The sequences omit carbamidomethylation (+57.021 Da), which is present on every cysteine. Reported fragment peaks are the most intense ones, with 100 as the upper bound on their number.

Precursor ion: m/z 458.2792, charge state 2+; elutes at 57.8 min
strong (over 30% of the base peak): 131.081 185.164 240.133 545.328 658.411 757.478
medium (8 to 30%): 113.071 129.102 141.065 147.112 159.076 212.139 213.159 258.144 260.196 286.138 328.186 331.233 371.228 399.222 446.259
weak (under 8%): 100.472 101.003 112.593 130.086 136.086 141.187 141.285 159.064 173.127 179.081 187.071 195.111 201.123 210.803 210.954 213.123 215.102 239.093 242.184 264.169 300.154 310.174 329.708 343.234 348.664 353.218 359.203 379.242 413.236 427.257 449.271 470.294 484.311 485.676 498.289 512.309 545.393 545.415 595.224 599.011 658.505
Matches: {"GTVIVDALK": "99%"}
Elemental formula: C41H74N10O13
Matched intensity: 88%
Bonds covered: 7 of 8
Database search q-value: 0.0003
Taxon: Marchantia polymorpha
Observed mass: 914.544 Da
Peak labels: y1 (147.112) | y2 (260.196) | y3 (331.233) | y4 (446.259) | y5 (545.328) | y6 (658.411) | y6^2+ (329.708) | y7 (757.478) | y7^2+ (379.242) | b2 (159.076) | b3 (258.144) | b4 (371.228) | b5 (470.294) | y1-18 (129.102) | y1-17 (130.086) | y2-18 (242.184) | b2-18 (141.065) | b3-18 (240.133) | b4-18 (353.218) | a2 (131.081) | a4 (343.234) | precursor-18^2+ (449.271) | int(TV-28) (173.127) | int(VI-28) (185.164) | int(DA) (187.071) | int(TV) (201.123) | int(VI) (213.159) | int(VD) (215.102) | int(VDA) (286.138) | int(DAL) (300.154) | int(IVD) (328.186) | int(IVDA) (399.222) | int(VIVD) (427.257)

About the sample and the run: Sample organism: Marchantia polymorpha. Sample details: run type: fraction series; material: thallus with rhizoids; pooled conditions: Tak-1, Tak-2, Mpfer-1, Mpmri-1; extract: strong cation exchange fractionation; fraction: SCX fraction 5. Digestion: trypsin. Instrument: Q Exactive Plus (fragmentation by HCD).